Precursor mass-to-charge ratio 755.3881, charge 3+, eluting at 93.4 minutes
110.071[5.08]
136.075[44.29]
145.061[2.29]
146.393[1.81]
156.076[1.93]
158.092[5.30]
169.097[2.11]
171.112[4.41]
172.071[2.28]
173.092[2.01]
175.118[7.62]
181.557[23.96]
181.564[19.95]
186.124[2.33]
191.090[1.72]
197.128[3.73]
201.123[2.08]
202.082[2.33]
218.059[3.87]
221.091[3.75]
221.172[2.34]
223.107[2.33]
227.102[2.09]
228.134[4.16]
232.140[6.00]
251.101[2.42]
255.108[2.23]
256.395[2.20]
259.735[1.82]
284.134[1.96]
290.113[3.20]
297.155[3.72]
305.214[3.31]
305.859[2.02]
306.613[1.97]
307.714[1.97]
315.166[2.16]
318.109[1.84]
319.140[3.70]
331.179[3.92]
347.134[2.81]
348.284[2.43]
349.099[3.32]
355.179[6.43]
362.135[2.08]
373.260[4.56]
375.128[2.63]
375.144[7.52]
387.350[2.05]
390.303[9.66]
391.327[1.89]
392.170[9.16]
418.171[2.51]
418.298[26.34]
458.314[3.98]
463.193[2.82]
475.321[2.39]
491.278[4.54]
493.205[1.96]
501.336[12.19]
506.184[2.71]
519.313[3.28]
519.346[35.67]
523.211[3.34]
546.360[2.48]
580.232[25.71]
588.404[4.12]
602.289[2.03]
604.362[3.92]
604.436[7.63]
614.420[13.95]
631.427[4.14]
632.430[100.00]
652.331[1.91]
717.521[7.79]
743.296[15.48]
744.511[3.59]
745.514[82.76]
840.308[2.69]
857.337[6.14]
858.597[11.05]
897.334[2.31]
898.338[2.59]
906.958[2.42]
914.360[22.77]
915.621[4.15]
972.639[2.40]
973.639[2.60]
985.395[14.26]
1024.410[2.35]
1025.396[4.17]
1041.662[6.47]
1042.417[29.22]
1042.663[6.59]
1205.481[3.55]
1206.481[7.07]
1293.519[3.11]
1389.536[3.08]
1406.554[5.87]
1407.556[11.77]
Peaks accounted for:
y1 +R: 175.118
y2 +G: 232.140
y3 +C(+57.02): 392.170
y4 +M: 523.211
y5 +G: 580.232
y6 +Y: 743.296
y7 +N: 857.337
y8 +G: 914.360
y9 +A: 985.395
y9^2+: 493.205
y10 +G: 1042.417
y11 +Y: 1205.481
y14 +GGS: 1406.554
b1 +(+304.21)-I: 418.298
b2 +T: 519.346
b3 +L: 632.430
b4 +I: 745.514
b5 +I: 858.597
b6 +G: 915.621
b7 +G: 972.639
y1-NH3: 158.092
y3-NH3: 375.144
y4-NH3: 506.184
y7-NH3: 840.308
y8-NH3: 897.334
y10-NH3: 1025.396
y14-NH3: 1389.536
b2-H2O: 501.336
b3-H2O: 614.420
b8-H2O: 1041.662
a1: 390.303
a3: 604.436
a4: 717.521
int. GS: 145.061
int. IG: 171.112
int. GN: 172.071
int. GGS: 202.082
int. C(+57.02)G: 218.059
int. YG: 221.091
int. SY-CO: 223.107
int. IGG: 228.134
int. SY: 251.101
int. IGGS: 315.166
int. GMC(+57.02): 349.099
imm Y: 136.075
cleaved tag: 305.214
y8-NH3 isotope: 898.338
b7 isotope: 973.639
b8-H2O isotope: 1042.663
Plausible peptides:
1. (+304.21)-ITLIIGGSYGAGNYGMC(+57.02)GR - secure
Modifications: a TMTpro tag on the N-terminus and carbamidomethylation on C17 | Formula: C92[13C]7H159N25[15N]2O29S2 | Precursor error: +0.5 ppm | Explained intensity: 75% | Bonds covered: 18 of 18 | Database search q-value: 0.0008 | Protein match: Methylcrotonoyl-CoA carboxylase beta chain, mitochondrial (MCCC2, Q9HCC0) | Position in protein: 437-455

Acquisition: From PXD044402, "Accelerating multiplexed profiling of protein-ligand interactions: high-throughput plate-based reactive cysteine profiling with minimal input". Species of origin: Homo sapiens. Sample details: strain: HEK293T; material: cell lysate; extract: DBIA-labelled cysteine peptides, streptavidin enrichment. Proteins were digested with trypsin. The instrument in this experiment was Orbitrap Eclipse; ions were fragmented by HCD.